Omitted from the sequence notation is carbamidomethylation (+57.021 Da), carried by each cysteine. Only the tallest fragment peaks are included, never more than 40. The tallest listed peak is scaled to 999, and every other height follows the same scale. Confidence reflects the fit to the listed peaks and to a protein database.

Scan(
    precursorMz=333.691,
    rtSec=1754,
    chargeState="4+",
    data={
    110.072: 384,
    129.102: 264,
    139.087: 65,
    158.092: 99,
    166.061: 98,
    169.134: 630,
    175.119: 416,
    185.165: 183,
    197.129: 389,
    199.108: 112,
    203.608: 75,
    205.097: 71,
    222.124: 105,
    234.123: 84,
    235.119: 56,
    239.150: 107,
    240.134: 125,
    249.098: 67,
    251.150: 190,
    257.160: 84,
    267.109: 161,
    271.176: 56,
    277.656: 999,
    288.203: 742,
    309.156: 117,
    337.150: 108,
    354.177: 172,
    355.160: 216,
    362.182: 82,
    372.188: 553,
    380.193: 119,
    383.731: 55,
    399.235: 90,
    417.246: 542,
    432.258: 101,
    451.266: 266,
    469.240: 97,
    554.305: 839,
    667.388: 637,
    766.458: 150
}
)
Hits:
- KQDPPVIHELR (99%)
Modifications: none
Chemical formula: C59H98N18O17
Theoretical neutral mass: 1330.7357 Da
Share of listed intensity explained: 83%
Bonds covered: 9 of 10
Protein: DnaJ homolog subfamily B member 4 (DNAJB4, Q9UDY4)
Residues: 155-165
Observed mass: 1330.735 Da
Assigned peaks:
m/z 110.072: imm H
m/z 158.092: y1-NH3
m/z 169.134: int. PV-CO
m/z 175.119: y1
m/z 197.129: int. PV
m/z 239.150: b2-H2O
m/z 240.134: b2-NH3
m/z 249.098: int. HE-H2O
m/z 251.150: int. IH
m/z 257.160: b2
m/z 267.109: int. HE
m/z 271.176: y2-NH3
m/z 277.656: y4++
m/z 288.203: y2
m/z 354.177: b3-H2O
m/z 355.160: b3-NH3
m/z 362.182: int. IHE-H2O
m/z 372.188: b3
m/z 380.193: int. IHE
m/z 383.731: y6++
m/z 399.235: y3-H2O
m/z 417.246: y3
m/z 432.258: y7++
m/z 469.240: b4
m/z 554.305: y4
m/z 667.388: y5
m/z 766.458: y6

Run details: Material from Homo sapiens was analysed. Tandem mass spectra were obtained by HCD.